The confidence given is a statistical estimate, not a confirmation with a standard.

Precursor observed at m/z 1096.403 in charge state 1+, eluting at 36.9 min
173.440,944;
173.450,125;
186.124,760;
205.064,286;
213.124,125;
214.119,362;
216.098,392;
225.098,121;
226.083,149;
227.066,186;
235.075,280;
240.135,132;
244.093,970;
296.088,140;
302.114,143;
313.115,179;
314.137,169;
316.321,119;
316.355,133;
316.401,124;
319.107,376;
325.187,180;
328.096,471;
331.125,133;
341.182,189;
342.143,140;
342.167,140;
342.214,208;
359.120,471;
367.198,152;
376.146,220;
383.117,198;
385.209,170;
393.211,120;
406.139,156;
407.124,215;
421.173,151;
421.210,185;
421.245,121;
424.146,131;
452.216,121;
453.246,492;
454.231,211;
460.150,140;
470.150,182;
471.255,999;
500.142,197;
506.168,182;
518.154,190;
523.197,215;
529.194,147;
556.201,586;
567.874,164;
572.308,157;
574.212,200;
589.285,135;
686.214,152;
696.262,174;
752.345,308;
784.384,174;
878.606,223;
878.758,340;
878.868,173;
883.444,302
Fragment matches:
a2	216.098
b2	244.093
int M(+15.99)GN	319.107
a3	331.125
b3	359.120
int SM(+15.99)GN	406.139
b4-17	470.150
y4-17	506.168
y4	523.197
b5-18	556.201
b5	574.212
Ranked matches:
* NEDQSM(+15.99)GNW: probable, 90%
PTMs: oxidation on M6 | Backbone bonds with an ion: 3 of 8 | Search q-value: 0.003 | Precursor neutral mass: 1095.396 Da

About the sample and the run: Taxon: Homo sapiens. The peptides went into the measurement without being digested by a protease. The measurements were made on Orbitrap Fusion.